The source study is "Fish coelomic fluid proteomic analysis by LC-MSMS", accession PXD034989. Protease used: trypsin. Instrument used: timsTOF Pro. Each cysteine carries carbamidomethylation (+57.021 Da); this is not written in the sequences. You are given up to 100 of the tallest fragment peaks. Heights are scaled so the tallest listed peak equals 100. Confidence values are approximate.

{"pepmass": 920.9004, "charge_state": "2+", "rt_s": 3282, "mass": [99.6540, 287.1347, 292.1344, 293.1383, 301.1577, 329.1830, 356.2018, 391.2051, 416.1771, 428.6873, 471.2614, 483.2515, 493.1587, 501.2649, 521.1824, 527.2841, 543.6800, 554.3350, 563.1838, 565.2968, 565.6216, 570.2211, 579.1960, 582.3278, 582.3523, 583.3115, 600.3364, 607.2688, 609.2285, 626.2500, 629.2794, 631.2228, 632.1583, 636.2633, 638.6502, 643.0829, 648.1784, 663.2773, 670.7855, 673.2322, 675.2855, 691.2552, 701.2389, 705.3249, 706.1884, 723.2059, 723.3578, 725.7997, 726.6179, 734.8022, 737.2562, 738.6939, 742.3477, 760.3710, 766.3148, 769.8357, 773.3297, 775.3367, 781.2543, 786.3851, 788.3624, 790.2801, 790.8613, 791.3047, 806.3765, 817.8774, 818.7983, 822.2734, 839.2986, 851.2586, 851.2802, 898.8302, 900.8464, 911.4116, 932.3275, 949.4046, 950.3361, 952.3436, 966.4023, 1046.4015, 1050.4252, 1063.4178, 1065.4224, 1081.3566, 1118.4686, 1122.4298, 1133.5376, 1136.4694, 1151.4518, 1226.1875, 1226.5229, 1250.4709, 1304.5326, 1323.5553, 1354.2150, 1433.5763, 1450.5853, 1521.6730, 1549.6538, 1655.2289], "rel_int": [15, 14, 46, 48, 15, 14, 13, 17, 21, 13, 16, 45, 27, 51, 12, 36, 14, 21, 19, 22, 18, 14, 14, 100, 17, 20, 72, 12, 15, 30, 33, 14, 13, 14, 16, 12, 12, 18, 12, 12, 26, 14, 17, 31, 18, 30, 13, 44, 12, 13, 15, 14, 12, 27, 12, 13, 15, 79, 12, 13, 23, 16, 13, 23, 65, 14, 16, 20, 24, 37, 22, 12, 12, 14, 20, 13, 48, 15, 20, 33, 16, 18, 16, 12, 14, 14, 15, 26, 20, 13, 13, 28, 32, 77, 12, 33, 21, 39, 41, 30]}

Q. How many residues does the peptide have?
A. 16 amino acid residues.

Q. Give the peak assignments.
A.
mz,ion
292.13,y(2)
391.21,y(3)
705.32,y(6)
806.38,y(7)
966.40,y(8)
329.18,b(3)
501.26,b(5)
600.34,b(6)
760.37,b(7)
1136.47,b(10)
1450.59,b(13)
1549.65,b(14)
788.36,y(7)-H2O
1063.42,y(9)-H2O
483.25,b(5)-H2O
582.33,b(6)-H2O
583.31,b(6)-NH3
742.35,b(7)-H2O
1118.47,b(10)-H2O
1304.53,b(12)-H2O
1433.58,b(13)-NH3
1521.67,a(14)
416.18,internal-TGEQ

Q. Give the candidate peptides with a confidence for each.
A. TVQATVCDCTGEQVLC
Probability correct: 0.99

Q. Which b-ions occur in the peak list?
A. b3, b5, b6, b7, b10, b13 and b14.

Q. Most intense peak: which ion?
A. The ion observed at m/z 582.3278 is b(6)-H2O. It represents the first 6 residues (TVQATV), charge 1+ after loss of water.

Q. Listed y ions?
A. y2, y3, y6, y7 and y8.